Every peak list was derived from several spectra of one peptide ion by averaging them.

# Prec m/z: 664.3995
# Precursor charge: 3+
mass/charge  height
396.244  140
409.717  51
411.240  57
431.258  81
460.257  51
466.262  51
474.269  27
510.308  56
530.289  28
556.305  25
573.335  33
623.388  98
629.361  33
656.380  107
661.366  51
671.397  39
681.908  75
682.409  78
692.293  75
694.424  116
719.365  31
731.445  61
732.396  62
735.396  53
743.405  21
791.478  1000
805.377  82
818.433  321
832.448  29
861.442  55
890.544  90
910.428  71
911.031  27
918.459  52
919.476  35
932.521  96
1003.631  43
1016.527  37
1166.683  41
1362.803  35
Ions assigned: 396.244 [y7²⁺] | 411.240 [y3] | 510.308 [y4] | 530.289 [b5] | 556.305 [internal-PVYVP] | 623.388 [y5] | 629.361 [b6] | 681.908 [y12²⁺] | 682.409 [y12²⁺ isotope] | 694.424 [y6] | 731.445 [y13²⁺] | 791.478 [y7] | 890.544 [y8] | 911.031 [y16²⁺] | 1003.631 [y9] | 1166.683 [y10] | 1362.803 [y12]
Sequence: AVPVYVPVYLVPALVVHR
Conf.: 99%
Close rivals: n/a
Mods: none; Molecular formula: C98H155N23O21; Theoretical neutral mass: 1990.1768 Da; Backbone bonds with an ion: 11 of 17; Order taken from the database: A1-V2, P3-Y5, P7-V8, V16-R18

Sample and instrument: The biological source of the sample is Zea mays. Fragment ions were generated by CID.